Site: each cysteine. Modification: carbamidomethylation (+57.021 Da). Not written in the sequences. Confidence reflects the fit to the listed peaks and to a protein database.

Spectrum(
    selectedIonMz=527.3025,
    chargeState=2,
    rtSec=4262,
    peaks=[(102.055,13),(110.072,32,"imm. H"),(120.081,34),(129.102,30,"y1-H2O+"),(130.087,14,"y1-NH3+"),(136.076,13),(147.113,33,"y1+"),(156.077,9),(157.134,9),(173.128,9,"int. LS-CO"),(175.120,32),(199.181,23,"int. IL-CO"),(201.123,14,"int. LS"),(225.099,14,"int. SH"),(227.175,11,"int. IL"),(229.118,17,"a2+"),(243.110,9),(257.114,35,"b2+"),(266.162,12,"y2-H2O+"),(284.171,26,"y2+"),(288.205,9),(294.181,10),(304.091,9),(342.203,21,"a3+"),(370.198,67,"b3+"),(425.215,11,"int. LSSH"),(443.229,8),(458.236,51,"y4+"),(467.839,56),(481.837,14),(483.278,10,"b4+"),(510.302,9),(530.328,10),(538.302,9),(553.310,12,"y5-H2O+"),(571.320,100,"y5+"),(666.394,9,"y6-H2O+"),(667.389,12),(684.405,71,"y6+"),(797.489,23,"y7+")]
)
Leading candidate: (+27.99)-DILILSSHK
Reliability: fairly high
Modified residues: formylation on the N-terminus
Chemical formula: C47H80N12O15
Precursor mass error: +3.6 ppm
Matched intensity: 71%
Bonds covered: 6 of 8
Protein: Zinc finger protein 638 (ZNF638, Q14966)
Organism: Homo sapiens
Order not fixed by the main ion series: D1-I2

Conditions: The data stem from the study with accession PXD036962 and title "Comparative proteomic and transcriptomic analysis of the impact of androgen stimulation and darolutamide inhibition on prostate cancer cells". Material from Homo sapiens was analysed. Sample details: strain: VCaP; material: prostate cancer cell line. The proteins underwent trypsin digestion. MS instrument: Q Exactive Plus | fragmentation: HCD.